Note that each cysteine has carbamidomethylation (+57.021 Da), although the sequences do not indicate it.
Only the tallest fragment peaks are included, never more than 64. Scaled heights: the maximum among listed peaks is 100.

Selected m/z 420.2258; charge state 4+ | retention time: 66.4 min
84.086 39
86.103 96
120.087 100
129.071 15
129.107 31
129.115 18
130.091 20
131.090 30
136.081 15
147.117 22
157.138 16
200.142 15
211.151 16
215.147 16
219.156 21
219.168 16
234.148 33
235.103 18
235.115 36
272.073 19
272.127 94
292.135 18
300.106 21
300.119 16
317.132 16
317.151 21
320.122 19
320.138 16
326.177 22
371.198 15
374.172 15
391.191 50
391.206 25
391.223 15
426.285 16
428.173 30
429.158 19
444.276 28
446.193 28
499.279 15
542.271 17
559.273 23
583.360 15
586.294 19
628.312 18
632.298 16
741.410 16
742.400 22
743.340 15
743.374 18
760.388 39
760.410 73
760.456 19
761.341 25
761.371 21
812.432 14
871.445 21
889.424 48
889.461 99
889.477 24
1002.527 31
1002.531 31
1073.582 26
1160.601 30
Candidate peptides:
1. VGDFVSAIECRPLSK [99%]
Modified residues: only the fixed ones | Monoisotopic mass: 1676.8556 Da | Share of listed intensity explained: 37% | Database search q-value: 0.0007 | Source protein: Small ribosomal subunit protein uS17 (rpsQ, P66449) | Position in protein: 58-72 | Species: Helicobacter pylori | Observed mass: 1676.874 Da
Fragment assignments: 147.117 y1; 234.148 y2; 444.276 y4; 760.410 y6; 889.461 y7; 1002.531 y8; 1073.582 y9; 1160.601 y10; 761.371 y13++; 272.127 b3; 130.091 y1-NH3; 426.285 y4-H2O; 583.360 y5-NH3; 742.400 y6-H2O; 743.374 y6-NH3; 871.445 y7-H2O; 129.107 a2; 320.122 int(GDF); 559.273 int(IECR); 129.115 Imm-R

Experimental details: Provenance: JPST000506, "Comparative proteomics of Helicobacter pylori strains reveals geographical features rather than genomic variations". Sample details: organism: Helicobacter pylori. Digestion: trypsin.